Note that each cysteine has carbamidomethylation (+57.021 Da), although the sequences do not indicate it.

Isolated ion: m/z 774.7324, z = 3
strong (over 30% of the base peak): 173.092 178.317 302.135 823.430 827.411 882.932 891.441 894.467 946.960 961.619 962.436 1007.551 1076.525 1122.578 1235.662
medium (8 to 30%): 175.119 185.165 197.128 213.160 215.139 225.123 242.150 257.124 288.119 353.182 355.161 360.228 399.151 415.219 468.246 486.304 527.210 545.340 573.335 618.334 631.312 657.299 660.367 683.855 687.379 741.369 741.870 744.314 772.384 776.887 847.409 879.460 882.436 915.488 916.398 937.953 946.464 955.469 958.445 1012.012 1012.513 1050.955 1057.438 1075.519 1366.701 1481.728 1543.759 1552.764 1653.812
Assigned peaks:
y1+: 175.119
y4+: 486.304
y5+: 573.335
y6+: 687.379
y7+: 847.409
y8+: 962.436
y9+: 1075.519
b2+: 213.160
b3+: 360.228
a2+: 185.165
Top candidate: VIFISGYPQEILDCNSPITR - high
PTMs: only the fixed ones
Chemical formula: C104H164N26O32S
Cleavages seen: 9 of 19
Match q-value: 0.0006
Neutral mass: 2321.175 Da
Order taken from the database: V1-I2, I4-I11, P17-T19
Probable co-eluting peptide: TAELQQTADMLDLAYDELKR, charge 3, m/z 775.39; its peaks: b2+ 173.092, b3+ 302.135, b4+ 415.219, y4+ 545.340, y5+ 660.367, b7+ 772.384, y6+ 823.430, y7+ 894.467, b9+ 958.445, y8+ 1007.551, y9+ 1122.578, y10+ 1235.662, y11+ 1366.701, y12+ 1481.728, y13+ 1552.764, y14+ 1653.812

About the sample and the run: Sample conditions: organism: Homo sapiens; method: Orbitrap Fusion Lumos, trypsin digest, EThcD. Protease: trypsin. The fragments were produced by HCD.